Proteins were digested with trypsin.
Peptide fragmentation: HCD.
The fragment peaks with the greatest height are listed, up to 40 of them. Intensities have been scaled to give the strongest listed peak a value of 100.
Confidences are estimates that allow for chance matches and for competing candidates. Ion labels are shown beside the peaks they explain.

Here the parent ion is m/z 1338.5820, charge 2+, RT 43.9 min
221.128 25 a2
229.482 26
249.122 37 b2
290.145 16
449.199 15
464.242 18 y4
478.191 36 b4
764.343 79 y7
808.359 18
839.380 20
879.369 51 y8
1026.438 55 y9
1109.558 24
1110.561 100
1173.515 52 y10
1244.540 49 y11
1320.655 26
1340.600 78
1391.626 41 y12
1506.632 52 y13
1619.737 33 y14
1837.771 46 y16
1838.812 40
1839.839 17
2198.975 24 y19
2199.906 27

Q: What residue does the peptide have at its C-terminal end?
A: Lysine (K).

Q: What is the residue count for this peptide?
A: Length: 23 residues.

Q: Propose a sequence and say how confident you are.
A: FTNDPTYSMLDFAFFDGNETTDK
Chance of being right: 0.99
Close rivals: none

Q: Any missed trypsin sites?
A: There are none.